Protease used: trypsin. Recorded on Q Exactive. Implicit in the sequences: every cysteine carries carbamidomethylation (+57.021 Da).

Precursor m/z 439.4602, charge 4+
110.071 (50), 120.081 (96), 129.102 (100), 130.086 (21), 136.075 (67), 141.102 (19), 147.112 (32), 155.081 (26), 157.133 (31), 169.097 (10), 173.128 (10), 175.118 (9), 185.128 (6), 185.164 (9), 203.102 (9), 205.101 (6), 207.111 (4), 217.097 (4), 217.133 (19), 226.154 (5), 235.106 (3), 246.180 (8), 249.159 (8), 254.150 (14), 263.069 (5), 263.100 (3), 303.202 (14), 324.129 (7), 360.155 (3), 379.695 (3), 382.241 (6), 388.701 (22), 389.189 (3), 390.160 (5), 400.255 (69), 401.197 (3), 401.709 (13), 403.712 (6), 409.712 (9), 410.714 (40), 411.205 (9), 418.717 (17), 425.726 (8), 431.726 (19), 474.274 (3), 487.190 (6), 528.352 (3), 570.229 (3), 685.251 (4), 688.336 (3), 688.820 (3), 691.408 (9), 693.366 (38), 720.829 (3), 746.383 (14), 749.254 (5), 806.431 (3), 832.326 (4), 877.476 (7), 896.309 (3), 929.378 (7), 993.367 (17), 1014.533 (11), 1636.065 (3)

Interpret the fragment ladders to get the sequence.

Precursor: m/z 439.4602; charge: 4+; neutral mass: 1753.812 Da.

y series from the C-terminal end, starting value H2O + H+ (19.018):
y1 147.112: +128.094 = K
y2 246.180: +99.068 = V
y3 303.202: +57.022 = G
y4 400.255: +97.053 = P
y5 528.352: +128.097 = K
y6 691.408: +163.056 = Y
y7 806.431: +115.023 = D
y8 877.476: +71.045 = A
y9 1014.533: +137.057 = H
Beyond the last y ion, up to the whole peptide (MH+): 740.29 = a gap, not read here

So far the sequence reads {740.29}HADYKPGVK, with masses in place of the unread parts.

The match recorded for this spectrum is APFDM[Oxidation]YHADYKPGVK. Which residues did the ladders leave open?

740.29: APFDM[Oxidation]Y, 740.284 by calculation
Its calculated mass is 1753.813 Da, and the precursor gives 1753.812.

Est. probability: 0.99
Annotation: 147.11 [y1], 246.18 [y2], 303.20 [y3], 400.26 [y4], 528.35 [y5], 691.41 [y6], 806.43 [y7], 877.48 [y8], 1014.53 [y9], 169.10 [b2], 129.10 [y1-18], 130.09 [y1-17], 382.24 [y4-18], 141.10 [a2], 155.08 [int. PG], 226.15 [int. KP], 235.11 [int. FD-28], 254.15 [int. PGV], 263.07 [int. DM[Oxidation]], 263.10 [int. FD], 324.13 [int. HAD], 360.16 [int. PFD], 487.19 [int. YHAD], 110.07 [H immonium], 120.08 [F immonium], 136.08 [Y immonium]